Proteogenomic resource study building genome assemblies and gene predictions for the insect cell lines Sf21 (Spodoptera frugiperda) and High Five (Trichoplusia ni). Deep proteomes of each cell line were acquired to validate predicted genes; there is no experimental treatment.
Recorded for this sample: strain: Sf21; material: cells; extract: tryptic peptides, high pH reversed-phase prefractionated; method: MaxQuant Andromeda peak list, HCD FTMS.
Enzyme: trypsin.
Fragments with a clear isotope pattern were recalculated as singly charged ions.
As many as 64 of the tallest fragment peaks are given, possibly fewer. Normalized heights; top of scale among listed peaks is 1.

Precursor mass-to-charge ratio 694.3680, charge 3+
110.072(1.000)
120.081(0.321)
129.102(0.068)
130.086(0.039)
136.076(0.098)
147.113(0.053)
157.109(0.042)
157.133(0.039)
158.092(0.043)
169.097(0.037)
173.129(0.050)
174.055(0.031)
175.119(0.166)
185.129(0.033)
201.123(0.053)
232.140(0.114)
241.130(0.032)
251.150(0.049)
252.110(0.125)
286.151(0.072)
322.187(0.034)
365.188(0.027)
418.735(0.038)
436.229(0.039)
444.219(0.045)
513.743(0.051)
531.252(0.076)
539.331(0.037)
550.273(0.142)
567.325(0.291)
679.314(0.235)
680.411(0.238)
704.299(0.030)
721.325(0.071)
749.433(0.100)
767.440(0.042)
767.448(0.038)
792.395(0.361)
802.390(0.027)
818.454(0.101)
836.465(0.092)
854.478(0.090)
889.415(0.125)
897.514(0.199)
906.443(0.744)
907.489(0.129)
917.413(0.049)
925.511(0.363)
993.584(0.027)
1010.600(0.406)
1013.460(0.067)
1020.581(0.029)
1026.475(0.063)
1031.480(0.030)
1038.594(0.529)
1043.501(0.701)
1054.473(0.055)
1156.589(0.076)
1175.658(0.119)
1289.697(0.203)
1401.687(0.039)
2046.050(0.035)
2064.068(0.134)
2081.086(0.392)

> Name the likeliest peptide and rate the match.
REPAILSSALHNIENNFR
How sure: 99%

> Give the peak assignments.
110.072,H immonium
120.081,F immonium
157.109,y1-H2O
157.133,internal-AI-CO
158.092,y1-NH3
169.097,internal-PA
173.129,internal-LS-CO
175.119,y1
185.129,internal-AI
201.123,internal-LS
251.150,internal-LH
252.110,internal-HN
286.151,b2
322.187,y2
418.735,b8-H2O 2+
436.229,y3
513.743,y8-NH3 2+
539.331,a5
550.273,y4
567.325,b5
679.314,y5
680.411,b6
749.433,b7-H2O
767.440,b7
792.395,y6
836.465,b8-H2O
854.478,b8
889.415,y7-NH3
897.514,a9
906.443,y7
925.511,b9
1010.600,a10
1020.581,b10-H2O
1026.475,y8-NH3
1038.594,b10
1043.501,y8
1156.589,y9
1175.658,b11
1289.697,b12
1401.687,y12
2081.086,p

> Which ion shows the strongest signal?
The m/z 110.072 peak is H immonium, meaning the immonium ion of histidine.